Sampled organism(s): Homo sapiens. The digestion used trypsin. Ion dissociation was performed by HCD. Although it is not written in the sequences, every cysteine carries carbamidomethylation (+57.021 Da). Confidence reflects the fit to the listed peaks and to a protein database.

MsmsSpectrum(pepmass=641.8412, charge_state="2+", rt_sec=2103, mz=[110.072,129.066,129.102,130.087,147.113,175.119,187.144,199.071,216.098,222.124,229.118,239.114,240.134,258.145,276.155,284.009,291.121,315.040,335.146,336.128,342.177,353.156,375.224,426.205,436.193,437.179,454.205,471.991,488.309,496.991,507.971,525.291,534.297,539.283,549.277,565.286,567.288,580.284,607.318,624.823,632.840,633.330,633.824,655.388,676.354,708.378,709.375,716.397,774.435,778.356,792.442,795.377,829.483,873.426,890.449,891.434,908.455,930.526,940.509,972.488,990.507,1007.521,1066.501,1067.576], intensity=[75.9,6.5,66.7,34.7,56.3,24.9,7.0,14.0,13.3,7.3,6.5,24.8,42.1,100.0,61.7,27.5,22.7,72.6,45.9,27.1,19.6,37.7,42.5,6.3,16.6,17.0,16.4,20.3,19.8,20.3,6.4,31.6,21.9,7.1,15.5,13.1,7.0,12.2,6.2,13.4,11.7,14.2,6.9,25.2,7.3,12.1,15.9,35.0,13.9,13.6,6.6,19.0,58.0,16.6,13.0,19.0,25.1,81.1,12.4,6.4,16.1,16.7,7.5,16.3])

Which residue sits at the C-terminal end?
The residue is lysine (K).

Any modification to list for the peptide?
The answer is no.

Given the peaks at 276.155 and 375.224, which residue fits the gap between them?
Gap of 99.069 observed, consistent with residue mass 99.068 for valine (V).

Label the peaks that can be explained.
ion	m/z
y1	147.113
y2	276.155
y3	375.224
y4	488.309
y6	716.397
y7	829.483
y8	930.526
y9	1067.576
y9(2+)	534.297
b2	216.098
b3	353.156
b4	454.205
b5	567.288
b7	795.377
b8	908.455
b9	1007.521
y1-H2O	129.102
y1-NH3	130.087
y2-H2O	258.145
y9-H2O(2+)	525.291
b2-NH3	199.071
b3-H2O	335.146
b3-NH3	336.128
b4-H2O	436.193
b4-NH3	437.179
b5-H2O	549.277
b7-NH3	778.356
b8-H2O	890.449
b8-NH3	891.434
b9-NH3	990.507
precursor-H2O(2+)	632.840
precursor-NH3(2+)	633.330
int VE	229.118
int HT	239.114
int LNN	342.177
immonium H	110.072

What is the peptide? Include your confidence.
TNHTLNNLVEK
Probability: 0.99
Other contenders: none found

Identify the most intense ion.
m/z 258.145 is labelled y2-H2O, which refers to the last 2 residues (EK), charge 1+ after loss of water.